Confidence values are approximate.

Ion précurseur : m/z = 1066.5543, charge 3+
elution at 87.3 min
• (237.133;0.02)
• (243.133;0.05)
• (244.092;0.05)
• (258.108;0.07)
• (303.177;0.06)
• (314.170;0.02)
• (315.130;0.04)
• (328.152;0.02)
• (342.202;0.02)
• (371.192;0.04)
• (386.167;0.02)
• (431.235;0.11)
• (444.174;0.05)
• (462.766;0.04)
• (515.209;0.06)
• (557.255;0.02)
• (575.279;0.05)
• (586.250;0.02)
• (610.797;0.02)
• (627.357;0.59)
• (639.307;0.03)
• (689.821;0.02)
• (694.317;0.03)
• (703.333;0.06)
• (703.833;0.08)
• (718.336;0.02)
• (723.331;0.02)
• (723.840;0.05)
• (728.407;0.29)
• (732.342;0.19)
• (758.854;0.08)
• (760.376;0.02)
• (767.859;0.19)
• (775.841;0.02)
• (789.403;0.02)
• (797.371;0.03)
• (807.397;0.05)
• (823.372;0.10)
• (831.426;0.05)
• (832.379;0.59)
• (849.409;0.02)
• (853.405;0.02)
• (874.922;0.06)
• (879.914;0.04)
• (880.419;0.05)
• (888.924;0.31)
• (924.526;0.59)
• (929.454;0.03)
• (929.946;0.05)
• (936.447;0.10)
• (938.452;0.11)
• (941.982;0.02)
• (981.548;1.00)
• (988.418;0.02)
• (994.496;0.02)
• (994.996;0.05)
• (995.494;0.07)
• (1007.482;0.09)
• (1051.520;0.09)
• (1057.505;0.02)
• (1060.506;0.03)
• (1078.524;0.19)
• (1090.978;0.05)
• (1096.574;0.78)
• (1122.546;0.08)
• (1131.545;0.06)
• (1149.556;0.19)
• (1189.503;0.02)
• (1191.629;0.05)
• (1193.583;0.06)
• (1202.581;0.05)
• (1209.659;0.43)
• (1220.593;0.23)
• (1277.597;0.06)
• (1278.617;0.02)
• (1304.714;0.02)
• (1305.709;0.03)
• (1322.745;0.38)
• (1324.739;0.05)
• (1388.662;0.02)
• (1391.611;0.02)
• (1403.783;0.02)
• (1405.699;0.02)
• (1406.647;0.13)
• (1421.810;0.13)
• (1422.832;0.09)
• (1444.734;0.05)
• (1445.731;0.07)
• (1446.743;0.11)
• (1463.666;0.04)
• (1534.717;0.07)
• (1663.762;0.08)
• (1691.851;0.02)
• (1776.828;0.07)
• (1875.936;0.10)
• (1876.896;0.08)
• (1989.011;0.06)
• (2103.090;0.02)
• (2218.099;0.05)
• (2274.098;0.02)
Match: EEIGQHLEAAAAGEGAELVLIDGPVTPVQQR (0.98)
Monoisotopic mass: 3196.6364 Da; Mass error: +1.5 ppm; Organism: Paracoccus denitrificans; Residues the ladder does not order: E1-Q5, P24-V25, P27-V28, Q30-R31
Annotation: int. EI = 243.133, int. GEG = 244.092, int. AGE = 258.108, y2 = 303.177, int. LEA = 314.170, int. AGEG = 315.130, int. ELV = 342.202, int. GAEL = 371.192, y3 = 431.235, y8²⁺ = 462.766, b5 = 557.255, b11²⁺ = 575.279, b12²⁺ = 610.797, y5 = 627.357, b13²⁺ = 639.307, b6 = 694.317, b14²⁺ = 703.833, b15-H2O²⁺ = 723.331, b15-NH3²⁺ = 723.840, y6 = 728.407, b15²⁺ = 732.342, b16-H2O²⁺ = 758.854, b16²⁺ = 767.859, b7-H2O = 789.403, b7 = 807.397, b17-H2O²⁺ = 823.372, b17²⁺ = 832.379, b18-H2O²⁺ = 879.914, b18-NH3²⁺ = 880.419, b18²⁺ = 888.924, y8 = 924.526, b19-H2O²⁺ = 929.454, b19-NH3²⁺ = 929.946, b8 = 936.447, b19²⁺ = 938.452, y9 = 981.548, b20²⁺ = 994.996, b20²⁺ M+1 = 995.494, b9 = 1007.482, b10-H2O = 1060.506, b10 = 1078.524, y10 = 1096.574, b11-H2O = 1131.545, b11 = 1149.556, y11-H2O = 1191.629, b12-H2O = 1202.581, y11 = 1209.659, b12 = 1220.593, b13 = 1277.597, y12-H2O = 1304.714, y12-NH3 = 1305.709, y12 = 1322.745, b14-H2O = 1388.662, y13-H2O = 1403.783, b14 = 1406.647, y13 = 1421.810, b15 = 1463.666, b16 = 1534.717, b17 = 1663.762, b18 = 1776.828, b19 = 1875.936, b20 = 1989.011, y21-NH3 = 2103.090, b23 = 2274.098

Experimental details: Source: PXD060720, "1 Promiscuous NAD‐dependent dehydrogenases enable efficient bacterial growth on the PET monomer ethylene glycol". In terms of species, the sample is from Paracoccus denitrificans SD1. Recorded for this sample: material: cells. The enzyme used for digestion was trypsin. The measurements used Orbitrap Exploris 480 as the mass spectrometer and HCD for fragmentation.